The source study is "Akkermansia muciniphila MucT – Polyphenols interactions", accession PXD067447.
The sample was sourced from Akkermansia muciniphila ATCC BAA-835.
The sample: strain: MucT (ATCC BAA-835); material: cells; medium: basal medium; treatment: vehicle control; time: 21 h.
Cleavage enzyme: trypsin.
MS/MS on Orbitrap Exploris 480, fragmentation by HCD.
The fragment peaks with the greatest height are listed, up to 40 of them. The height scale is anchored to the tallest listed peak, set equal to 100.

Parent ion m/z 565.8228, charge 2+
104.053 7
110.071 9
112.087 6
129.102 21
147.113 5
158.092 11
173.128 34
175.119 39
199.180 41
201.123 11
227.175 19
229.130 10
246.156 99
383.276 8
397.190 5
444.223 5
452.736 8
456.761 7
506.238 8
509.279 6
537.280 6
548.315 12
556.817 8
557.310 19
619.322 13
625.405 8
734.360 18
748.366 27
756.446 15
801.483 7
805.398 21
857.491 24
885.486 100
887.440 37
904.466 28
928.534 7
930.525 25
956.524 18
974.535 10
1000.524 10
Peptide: LIRELMEAR (50%); alternatively IIRELMEAR (50%)
Measured neutral mass: 1129.631 Da
Annotation for the leading candidate: 104.053: immonium M; 112.087: immonium R-NH3; 158.092: y1-NH3; 175.119: y1; 199.180: a2; 227.175: b2; 229.130: y2-NH3; 246.156: y2; 383.276: b3; 444.223: y7-NH3^2+; 452.736: y7^2+; 506.238: y4; 509.279: y8^2+; 556.817: parent-H2O^2+; 557.310: parent-NH3^2+; 619.322: y5; 625.405: b5; 748.366: y6; 756.446: b6; 857.491: a7; 885.486: b7; 887.440: y7-NH3; 904.466: y7; 928.534: a8; 956.524: b8; 1000.524: y8-NH3